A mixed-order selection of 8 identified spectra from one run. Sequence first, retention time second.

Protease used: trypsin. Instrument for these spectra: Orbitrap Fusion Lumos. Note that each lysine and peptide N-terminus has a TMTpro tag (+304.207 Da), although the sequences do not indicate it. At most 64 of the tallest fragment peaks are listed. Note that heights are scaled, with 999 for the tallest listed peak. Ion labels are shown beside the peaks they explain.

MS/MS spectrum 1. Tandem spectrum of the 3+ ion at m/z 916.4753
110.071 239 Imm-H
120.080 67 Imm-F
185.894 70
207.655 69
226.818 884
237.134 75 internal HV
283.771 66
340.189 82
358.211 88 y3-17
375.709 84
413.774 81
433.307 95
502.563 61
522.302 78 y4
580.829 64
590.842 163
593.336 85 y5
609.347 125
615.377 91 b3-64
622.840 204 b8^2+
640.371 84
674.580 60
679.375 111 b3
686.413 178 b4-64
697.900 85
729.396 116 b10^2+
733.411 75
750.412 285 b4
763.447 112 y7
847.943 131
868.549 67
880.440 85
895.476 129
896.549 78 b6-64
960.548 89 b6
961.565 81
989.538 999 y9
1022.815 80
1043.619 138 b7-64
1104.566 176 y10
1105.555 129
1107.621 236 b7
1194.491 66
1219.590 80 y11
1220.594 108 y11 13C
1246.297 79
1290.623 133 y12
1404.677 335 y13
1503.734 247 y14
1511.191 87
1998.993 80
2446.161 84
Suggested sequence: M[Oxidation]VQAPIFHVNADDPEAVAFVTR, 99%
RT: 80.1 min

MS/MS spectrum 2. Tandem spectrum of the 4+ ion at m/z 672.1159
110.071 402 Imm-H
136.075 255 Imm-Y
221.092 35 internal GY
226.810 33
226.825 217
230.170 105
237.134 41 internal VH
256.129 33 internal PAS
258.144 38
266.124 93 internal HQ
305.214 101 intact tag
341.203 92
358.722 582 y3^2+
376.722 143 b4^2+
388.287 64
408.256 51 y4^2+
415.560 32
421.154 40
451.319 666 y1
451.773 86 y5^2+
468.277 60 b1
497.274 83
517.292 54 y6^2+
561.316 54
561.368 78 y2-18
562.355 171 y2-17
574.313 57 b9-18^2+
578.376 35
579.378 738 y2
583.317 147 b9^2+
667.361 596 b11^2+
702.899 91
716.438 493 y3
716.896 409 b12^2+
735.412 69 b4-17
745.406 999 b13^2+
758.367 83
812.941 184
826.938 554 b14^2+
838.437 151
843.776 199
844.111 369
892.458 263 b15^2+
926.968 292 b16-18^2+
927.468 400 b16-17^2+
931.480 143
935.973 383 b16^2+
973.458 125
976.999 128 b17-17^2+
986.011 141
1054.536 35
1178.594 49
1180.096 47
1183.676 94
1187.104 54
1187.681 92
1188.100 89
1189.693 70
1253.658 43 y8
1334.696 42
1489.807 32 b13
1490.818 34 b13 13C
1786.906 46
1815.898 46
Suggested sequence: YAGRPASASPAVGYMSVHQK, 99%
RT: 51.4 min

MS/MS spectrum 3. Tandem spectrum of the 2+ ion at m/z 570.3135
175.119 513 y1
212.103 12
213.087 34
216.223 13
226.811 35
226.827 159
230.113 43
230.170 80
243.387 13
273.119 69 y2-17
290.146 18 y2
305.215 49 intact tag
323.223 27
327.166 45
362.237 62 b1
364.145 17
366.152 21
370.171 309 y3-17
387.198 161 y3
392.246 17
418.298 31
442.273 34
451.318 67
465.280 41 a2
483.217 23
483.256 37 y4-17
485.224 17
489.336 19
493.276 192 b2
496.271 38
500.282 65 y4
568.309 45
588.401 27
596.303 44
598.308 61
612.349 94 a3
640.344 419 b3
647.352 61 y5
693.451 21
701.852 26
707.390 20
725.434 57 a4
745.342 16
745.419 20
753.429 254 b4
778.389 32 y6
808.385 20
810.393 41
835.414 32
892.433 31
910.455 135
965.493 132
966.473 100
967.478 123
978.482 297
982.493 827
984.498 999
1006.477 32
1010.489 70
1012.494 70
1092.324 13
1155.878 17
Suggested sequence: GMFLPDR, 99%
RT: 62.4 min

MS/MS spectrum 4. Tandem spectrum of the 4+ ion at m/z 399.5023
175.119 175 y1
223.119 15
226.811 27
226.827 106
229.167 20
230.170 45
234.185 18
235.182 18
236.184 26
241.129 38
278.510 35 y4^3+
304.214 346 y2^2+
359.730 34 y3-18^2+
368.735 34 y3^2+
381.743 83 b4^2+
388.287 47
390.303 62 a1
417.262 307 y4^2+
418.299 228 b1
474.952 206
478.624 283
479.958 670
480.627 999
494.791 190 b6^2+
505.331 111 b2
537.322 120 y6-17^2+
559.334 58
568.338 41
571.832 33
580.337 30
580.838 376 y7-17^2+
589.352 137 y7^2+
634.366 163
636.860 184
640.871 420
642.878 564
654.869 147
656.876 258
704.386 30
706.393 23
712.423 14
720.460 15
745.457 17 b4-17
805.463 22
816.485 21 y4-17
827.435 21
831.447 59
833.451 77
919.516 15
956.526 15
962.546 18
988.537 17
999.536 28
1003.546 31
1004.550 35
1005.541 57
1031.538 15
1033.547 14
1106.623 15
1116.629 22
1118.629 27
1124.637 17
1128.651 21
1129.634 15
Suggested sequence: LSTRPEKR, 99%
RT: 33.9 min

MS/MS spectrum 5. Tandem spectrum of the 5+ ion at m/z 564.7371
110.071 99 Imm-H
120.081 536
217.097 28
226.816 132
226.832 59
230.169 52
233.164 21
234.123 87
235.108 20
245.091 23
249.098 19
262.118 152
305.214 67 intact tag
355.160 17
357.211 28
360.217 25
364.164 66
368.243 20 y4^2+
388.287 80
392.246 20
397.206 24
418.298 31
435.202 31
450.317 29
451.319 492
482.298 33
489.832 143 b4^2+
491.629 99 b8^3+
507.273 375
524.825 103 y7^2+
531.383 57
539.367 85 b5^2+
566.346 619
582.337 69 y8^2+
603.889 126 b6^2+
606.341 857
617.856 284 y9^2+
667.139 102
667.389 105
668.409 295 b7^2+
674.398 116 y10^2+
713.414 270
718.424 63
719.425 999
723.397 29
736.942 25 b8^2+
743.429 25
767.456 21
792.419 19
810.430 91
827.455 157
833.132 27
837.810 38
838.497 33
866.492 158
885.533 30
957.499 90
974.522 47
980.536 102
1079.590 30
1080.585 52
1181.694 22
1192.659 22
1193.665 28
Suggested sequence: AVAKVEEHIADALEKGAR, 99%
RT: 81.1 min

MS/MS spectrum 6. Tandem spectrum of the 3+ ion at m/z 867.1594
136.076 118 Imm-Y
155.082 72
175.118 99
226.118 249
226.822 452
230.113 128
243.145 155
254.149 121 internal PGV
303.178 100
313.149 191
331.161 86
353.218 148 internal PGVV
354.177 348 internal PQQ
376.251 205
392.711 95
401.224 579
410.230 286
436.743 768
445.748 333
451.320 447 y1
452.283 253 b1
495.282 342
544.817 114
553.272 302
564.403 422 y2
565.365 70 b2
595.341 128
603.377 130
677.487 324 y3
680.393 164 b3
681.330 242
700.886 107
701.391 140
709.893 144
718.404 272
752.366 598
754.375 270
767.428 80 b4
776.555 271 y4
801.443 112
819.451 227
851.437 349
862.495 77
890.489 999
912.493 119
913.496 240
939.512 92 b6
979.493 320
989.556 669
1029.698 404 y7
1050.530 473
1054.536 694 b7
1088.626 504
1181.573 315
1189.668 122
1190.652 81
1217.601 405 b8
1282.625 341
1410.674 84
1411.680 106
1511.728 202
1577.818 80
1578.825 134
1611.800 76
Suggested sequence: FLDSTADYPQQPGVVLIK, 99%
Apparently also in the isolation window: ALNDTAVVTQTMAQVAQSYQR, charge 3, m/z 867.12; its peaks: 175.118 y1 | 303.178 y2 | 553.272 y4 | 603.377 b3 | 681.330 y5 | 718.404 b4 | 752.366 y6 | 819.451 b5 | 851.437 y7 | 890.489 b6 | 979.493 y8 | 989.556 b7 | 1050.530 y9 | 1088.626 b8 | 1181.573 y10 | 1189.668 b9 | 1282.625 y11 | 1410.674 y12 | 1511.728 y13
RT: 85.0 min

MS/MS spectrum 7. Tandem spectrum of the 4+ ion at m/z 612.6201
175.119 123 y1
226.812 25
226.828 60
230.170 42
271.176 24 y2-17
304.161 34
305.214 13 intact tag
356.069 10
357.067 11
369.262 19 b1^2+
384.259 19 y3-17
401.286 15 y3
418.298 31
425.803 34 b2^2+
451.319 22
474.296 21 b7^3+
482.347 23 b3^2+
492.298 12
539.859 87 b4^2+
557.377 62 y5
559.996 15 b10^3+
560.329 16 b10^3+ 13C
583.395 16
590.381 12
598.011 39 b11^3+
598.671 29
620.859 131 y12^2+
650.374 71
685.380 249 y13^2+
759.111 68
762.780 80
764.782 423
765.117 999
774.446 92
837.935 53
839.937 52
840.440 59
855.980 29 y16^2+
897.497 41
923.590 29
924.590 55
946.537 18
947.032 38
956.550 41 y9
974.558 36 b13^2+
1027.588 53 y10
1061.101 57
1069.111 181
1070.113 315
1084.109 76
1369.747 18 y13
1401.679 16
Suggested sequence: KLLDEGRAGENVGVLLR, 99%
RT: 67.7 min

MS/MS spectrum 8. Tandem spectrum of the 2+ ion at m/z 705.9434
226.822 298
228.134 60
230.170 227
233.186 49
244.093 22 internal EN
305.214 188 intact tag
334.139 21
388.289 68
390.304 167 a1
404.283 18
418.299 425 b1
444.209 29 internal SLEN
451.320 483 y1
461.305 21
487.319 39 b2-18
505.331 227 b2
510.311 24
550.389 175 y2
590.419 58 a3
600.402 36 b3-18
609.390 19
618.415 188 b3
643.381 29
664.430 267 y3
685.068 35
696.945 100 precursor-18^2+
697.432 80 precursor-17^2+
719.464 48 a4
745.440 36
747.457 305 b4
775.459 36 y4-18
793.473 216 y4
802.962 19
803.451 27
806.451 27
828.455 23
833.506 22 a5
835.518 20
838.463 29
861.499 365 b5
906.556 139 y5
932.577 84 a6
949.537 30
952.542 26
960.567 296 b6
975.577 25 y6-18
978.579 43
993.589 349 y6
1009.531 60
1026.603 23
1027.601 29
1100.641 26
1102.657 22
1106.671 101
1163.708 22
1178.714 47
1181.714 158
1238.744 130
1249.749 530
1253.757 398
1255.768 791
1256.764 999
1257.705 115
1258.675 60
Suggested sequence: LSLENVK, 99%
RT: 65.8 min